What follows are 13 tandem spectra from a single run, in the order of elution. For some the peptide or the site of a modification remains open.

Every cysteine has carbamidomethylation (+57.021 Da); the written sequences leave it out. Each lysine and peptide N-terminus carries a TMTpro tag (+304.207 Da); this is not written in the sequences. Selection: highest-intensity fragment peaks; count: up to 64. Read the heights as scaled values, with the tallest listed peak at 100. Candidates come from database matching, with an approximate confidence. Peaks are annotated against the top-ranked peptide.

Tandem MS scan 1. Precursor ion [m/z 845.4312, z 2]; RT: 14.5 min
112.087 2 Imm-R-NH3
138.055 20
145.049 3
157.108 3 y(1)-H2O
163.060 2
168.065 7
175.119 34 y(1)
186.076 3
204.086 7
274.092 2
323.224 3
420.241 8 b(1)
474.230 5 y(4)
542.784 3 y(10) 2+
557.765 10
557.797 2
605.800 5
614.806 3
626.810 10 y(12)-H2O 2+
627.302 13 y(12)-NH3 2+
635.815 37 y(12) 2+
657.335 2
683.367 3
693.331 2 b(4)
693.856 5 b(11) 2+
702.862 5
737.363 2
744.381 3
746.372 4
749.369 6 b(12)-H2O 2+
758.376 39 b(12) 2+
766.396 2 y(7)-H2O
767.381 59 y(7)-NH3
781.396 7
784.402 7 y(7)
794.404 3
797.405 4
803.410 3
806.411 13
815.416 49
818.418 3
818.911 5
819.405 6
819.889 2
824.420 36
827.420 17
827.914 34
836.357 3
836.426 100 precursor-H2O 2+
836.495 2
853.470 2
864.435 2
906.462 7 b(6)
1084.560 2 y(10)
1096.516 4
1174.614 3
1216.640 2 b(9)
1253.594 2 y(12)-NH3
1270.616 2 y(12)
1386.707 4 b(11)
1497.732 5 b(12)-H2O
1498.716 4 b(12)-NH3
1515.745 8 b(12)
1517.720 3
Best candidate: DGESGRPGRP(ox)GER 70%; something unlisted 30%

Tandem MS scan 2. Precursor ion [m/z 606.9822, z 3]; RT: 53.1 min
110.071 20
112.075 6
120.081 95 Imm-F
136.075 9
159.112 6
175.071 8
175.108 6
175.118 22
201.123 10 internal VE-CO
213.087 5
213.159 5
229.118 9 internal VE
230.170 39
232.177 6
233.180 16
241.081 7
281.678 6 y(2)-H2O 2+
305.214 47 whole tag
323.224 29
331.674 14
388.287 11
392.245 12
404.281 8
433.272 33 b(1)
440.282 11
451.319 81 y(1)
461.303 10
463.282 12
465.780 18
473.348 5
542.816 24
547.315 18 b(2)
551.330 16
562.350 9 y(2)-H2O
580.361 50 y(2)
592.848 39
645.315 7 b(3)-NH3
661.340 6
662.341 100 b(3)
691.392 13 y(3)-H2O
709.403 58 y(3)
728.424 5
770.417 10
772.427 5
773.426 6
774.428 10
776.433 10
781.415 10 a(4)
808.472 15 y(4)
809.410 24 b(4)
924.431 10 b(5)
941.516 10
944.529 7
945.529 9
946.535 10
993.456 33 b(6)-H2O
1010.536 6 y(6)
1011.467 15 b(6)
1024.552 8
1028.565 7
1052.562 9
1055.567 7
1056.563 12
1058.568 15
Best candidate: QNDFN(deam)SVEEK 99%
Order not fixed by the main ion series: none

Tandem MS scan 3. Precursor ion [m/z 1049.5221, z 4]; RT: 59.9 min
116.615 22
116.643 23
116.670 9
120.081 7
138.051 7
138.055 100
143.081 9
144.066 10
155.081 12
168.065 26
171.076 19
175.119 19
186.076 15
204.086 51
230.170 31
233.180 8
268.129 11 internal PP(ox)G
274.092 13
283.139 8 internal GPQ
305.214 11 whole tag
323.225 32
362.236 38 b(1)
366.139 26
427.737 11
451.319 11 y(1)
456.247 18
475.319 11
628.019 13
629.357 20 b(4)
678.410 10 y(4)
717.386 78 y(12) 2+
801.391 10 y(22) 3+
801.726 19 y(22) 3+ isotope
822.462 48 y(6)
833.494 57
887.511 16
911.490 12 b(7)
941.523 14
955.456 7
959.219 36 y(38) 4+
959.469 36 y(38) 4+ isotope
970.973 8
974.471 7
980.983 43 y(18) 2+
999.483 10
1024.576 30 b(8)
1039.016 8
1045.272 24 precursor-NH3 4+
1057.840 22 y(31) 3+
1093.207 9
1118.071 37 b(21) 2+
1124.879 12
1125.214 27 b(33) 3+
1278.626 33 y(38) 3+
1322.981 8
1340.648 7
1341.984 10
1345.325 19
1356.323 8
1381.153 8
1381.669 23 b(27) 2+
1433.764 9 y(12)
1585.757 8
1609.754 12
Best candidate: GPP(ox)GPQGLP(ox)GLAGTAGEP(ox)GRDGNPGSDGLP(ox)GRDGSP(ox)GGK 35%; something unlisted 65%

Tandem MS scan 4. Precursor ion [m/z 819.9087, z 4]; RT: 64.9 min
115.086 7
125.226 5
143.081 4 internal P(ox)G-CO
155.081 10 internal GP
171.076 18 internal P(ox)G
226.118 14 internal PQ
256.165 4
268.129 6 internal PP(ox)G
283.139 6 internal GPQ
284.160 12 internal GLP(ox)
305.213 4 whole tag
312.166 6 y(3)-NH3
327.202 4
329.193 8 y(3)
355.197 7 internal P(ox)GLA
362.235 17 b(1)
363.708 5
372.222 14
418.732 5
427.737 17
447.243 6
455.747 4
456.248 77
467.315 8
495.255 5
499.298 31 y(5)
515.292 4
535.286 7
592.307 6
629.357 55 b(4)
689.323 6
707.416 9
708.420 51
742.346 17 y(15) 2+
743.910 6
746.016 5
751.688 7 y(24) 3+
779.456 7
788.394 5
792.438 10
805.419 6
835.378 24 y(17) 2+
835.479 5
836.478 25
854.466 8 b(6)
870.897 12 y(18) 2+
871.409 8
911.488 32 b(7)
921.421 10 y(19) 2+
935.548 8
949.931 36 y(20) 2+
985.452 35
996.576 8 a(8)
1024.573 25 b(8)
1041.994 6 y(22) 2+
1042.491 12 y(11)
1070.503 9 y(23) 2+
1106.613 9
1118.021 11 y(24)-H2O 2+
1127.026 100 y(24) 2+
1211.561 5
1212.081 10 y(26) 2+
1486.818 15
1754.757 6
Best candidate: GPP(ox)GPQGLP(ox)GLAGTAGEP(ox)GRDGNP(ox)GSDGLPGR 70%; something unlisted 30%

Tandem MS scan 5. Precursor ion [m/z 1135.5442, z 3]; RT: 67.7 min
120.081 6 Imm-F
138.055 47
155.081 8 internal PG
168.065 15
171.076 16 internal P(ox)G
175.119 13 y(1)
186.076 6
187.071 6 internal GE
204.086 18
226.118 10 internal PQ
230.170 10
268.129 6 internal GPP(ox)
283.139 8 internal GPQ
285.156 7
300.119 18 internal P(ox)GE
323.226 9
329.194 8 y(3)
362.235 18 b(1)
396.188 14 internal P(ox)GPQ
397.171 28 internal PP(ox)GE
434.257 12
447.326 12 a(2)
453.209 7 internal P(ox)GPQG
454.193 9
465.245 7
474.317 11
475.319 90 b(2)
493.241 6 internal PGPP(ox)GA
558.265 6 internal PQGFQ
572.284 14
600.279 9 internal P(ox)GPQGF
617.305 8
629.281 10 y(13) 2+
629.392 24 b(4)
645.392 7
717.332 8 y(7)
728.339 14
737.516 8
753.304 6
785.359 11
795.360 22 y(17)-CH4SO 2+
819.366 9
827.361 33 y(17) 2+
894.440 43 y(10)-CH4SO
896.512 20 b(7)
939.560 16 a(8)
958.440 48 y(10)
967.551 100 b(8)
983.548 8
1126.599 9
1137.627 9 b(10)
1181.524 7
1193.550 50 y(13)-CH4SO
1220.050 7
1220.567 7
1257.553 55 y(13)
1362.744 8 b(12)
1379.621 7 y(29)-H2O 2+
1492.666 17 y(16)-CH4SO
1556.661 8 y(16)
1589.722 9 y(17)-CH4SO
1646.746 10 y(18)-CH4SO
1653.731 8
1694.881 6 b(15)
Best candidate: GLPGPP(ox)GAP(ox)GPQGFQGPP(ox)GEP(ox)GEP(ox)GASGPM(ox)GPR 30%; GLP(ox)GPPGAP(ox)GPQGFQGPP(ox)GEP(ox)GEP(ox)GASGPM(ox)GPR 5%; something unlisted 65%
The peaks do not settle the modification site.

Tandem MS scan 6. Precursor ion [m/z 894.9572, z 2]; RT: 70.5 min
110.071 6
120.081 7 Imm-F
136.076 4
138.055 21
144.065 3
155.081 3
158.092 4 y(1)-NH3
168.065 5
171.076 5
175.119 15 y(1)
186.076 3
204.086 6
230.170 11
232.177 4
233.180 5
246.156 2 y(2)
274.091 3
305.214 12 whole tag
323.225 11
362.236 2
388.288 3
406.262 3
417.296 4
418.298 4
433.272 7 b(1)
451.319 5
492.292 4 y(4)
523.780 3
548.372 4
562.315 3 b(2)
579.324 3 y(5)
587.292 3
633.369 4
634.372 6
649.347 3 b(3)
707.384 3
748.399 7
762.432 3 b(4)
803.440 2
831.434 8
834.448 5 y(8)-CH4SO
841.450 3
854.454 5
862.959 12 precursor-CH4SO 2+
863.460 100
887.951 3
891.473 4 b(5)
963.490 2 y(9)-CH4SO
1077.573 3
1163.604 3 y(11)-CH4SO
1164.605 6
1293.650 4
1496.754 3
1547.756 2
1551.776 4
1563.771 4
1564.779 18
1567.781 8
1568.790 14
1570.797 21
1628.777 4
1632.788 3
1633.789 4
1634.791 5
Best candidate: QQ(deam)SLETAM(ox)SFVAR 90%
Order not fixed by the main ion series: T6-M8, F10-V11

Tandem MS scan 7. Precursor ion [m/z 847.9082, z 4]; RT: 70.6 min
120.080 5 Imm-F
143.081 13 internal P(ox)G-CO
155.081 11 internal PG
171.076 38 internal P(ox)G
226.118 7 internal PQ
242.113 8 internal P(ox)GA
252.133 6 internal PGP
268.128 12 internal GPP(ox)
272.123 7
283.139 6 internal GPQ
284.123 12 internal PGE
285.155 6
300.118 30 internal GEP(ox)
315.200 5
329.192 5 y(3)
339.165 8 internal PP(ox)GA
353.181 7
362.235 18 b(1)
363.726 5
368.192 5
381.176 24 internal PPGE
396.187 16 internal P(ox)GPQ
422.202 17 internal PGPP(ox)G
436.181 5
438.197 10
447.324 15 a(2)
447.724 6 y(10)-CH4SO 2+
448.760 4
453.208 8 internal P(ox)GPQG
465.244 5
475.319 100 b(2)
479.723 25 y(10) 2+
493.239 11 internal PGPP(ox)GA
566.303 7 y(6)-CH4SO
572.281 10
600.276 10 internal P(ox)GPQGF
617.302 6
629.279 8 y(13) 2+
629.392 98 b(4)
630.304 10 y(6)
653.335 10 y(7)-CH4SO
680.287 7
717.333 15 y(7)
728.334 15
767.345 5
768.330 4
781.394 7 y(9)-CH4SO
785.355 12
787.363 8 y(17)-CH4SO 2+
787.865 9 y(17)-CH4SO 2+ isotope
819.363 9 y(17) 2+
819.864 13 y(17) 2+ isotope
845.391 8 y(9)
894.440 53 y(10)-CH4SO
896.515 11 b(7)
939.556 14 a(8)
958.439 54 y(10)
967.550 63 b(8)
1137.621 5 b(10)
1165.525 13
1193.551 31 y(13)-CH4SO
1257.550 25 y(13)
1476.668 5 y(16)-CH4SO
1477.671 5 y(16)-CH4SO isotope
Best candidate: GLPGPP(ox)GAP(ox)GPQGFQGPPGEP(ox)GEP(ox)GASGPM(ox)GPR 30%; GLPGPP(ox)GAP(ox)GPQGFQGPPGEP(ox)GEP(ox)GASGP(ox)MGPR 5%; something unlisted 65%
The peaks do not settle the modification site.

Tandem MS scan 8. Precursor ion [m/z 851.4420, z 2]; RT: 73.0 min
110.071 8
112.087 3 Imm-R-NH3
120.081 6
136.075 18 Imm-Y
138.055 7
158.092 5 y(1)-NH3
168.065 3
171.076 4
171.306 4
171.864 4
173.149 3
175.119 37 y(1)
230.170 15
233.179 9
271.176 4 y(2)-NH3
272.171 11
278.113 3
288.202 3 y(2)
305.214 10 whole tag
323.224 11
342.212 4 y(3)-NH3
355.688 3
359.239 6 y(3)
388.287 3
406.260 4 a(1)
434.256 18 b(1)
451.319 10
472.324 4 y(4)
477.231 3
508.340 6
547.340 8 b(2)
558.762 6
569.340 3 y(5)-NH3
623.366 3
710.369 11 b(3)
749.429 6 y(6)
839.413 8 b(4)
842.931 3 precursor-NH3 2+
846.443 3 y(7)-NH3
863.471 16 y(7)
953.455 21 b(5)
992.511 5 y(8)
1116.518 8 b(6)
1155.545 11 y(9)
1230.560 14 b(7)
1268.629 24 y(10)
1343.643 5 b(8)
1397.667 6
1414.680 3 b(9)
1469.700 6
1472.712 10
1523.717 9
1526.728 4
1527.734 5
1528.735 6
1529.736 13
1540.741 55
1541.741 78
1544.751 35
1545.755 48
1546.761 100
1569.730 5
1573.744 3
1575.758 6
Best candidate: EIM(diox)ENYNIALR 90%
Order not fixed by the main ion series: none

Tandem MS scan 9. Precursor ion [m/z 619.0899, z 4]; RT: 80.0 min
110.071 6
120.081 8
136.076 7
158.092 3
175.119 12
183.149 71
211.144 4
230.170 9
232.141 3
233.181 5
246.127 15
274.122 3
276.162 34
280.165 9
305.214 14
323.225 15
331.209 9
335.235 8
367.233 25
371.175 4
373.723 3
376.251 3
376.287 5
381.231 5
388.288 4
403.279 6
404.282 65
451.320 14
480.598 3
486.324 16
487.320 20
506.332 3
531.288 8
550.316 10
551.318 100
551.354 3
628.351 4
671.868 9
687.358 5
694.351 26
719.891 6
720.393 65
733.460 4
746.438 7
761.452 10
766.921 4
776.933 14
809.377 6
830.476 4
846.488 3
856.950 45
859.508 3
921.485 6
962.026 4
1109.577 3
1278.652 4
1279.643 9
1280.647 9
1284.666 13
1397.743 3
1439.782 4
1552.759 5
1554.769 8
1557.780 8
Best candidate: no confident match

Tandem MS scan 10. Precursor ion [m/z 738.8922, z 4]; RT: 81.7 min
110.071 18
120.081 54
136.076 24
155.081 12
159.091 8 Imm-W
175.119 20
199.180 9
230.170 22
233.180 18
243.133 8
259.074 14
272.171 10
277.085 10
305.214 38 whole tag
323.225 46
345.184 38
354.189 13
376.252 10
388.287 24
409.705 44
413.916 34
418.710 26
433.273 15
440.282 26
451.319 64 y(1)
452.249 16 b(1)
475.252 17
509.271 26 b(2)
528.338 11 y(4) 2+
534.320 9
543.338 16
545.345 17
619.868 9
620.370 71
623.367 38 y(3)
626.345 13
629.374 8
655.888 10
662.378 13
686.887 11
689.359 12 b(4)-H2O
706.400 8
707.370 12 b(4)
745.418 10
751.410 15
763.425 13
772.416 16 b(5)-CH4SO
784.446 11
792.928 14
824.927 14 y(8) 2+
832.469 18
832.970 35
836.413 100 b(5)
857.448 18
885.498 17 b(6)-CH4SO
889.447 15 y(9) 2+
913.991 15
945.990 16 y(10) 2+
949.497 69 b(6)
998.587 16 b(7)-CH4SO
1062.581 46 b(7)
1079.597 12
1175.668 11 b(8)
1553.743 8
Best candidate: M(ox)GPTELLIEMEDW(diox)KGDK 45%; M(ox)GPTELLIEM(diox)EDWKGDK 40%
The peaks do not settle the modification site.

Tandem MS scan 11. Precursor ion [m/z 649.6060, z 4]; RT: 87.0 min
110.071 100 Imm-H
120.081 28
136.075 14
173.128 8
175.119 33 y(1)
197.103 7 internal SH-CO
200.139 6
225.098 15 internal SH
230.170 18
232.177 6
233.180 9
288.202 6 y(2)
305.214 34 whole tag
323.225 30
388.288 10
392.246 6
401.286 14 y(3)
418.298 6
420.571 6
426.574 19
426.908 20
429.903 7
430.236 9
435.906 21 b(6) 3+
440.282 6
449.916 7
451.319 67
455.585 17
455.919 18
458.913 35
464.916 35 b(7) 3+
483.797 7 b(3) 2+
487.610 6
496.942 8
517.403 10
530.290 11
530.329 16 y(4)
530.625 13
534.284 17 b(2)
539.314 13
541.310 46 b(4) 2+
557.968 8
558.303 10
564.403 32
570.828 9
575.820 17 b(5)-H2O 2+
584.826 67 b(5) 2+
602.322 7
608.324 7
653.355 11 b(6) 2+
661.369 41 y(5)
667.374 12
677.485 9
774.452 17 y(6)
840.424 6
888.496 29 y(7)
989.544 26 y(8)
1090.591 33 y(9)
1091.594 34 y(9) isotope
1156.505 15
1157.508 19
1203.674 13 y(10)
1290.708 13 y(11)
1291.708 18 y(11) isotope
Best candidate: NN(deam)KDSHSLTTNIMEILR 75%; N(deam)NKDSHSLTTNIMEILR 20%
The peaks do not settle the modification site.

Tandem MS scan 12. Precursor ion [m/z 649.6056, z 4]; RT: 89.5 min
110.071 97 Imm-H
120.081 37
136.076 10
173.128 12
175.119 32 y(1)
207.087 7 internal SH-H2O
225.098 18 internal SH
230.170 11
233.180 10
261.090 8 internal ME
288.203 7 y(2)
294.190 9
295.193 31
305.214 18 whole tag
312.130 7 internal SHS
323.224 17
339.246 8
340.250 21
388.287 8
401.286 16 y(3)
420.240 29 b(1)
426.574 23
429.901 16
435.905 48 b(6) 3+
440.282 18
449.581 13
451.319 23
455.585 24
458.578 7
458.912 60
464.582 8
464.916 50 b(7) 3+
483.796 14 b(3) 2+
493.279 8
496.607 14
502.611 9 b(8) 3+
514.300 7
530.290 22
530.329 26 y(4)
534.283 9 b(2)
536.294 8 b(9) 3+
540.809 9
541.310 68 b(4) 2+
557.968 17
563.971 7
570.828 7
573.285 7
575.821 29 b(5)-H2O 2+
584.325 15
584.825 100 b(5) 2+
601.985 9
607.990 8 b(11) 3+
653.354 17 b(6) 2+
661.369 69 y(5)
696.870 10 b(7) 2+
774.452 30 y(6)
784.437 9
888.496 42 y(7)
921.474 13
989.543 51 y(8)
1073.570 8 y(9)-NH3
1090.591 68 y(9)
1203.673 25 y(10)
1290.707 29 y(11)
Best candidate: N(deam)NKDSHSLTTNIMEILR 85%; NN(deam)KDSHSLTTNIMEILR 15%
The peaks do not settle the modification site.
Order not fixed by the main ion series: none

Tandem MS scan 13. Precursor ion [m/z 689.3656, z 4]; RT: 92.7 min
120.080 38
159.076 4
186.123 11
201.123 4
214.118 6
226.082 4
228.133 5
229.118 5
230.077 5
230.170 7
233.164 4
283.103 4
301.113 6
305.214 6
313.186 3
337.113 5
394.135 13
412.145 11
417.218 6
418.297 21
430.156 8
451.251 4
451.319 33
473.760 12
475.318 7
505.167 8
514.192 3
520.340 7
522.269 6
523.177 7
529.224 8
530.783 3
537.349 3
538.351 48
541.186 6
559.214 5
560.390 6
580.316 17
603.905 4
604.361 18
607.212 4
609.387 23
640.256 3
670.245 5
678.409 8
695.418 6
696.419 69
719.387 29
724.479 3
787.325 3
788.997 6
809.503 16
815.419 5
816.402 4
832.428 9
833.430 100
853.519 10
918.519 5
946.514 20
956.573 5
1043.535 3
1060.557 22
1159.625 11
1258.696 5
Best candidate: no reliable match

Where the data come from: In terms of species, the sample is from Homo sapiens. The peptides result from digestion with trypsin. Acquisition details: instrument Orbitrap Exploris 480, fragmentation HCD.